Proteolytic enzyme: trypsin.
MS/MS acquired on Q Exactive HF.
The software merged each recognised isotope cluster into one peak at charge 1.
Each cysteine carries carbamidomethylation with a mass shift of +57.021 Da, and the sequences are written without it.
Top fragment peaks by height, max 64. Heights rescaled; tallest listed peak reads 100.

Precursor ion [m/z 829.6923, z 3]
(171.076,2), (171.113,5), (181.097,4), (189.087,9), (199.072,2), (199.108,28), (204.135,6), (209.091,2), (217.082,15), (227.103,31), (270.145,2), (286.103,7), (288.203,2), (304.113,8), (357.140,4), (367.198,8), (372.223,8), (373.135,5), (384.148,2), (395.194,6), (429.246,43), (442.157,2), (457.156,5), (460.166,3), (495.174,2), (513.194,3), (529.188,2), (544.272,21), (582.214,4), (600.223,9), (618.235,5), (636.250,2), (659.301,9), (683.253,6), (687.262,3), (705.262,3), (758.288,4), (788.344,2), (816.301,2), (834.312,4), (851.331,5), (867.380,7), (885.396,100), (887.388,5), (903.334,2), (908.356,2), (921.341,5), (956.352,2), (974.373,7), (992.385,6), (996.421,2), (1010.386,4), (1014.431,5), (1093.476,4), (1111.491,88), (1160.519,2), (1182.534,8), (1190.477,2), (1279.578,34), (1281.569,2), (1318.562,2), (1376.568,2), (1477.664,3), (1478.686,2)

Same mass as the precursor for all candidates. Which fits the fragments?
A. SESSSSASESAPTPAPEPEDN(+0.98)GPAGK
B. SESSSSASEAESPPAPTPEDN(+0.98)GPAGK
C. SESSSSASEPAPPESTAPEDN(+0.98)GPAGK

Candidate A. The number of matched b and y ions is 17 for A, 10 for B and 10 for C.

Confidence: 99%
Fragment assignments:
internal PT-CO 171.113
internal PT-H2O 181.097
a2 189.087
b2-H2O 199.072
internal PT 199.108
y2 204.135
internal PE-H2O 209.091
b2 217.082
internal PE 227.103
internal APT 270.145
b3-H2O 286.103
b3 304.113
internal APTP 367.198
y4 372.223
b4-H2O 373.135
internal PAPE 395.194
y5 429.246
internal PEDN(+0.98) 457.156
b5-H2O 460.166
y6 544.272
b7-H2O 618.235
b7 636.250
y7 659.301
internal PEPEDN(+0.98) 683.253
b8-H2O 705.262
y8 788.344
b9-H2O 834.312
y9-H2O 867.380
y9 885.396
b10-H2O 921.341
b11-H2O 992.385
y10-H2O 996.421
b11 1010.386
y10 1014.431
y11-H2O 1093.476
y11 1111.491
y12 1182.534
b13-H2O 1190.477
y13 1279.578
b15 1376.568
y15 1477.664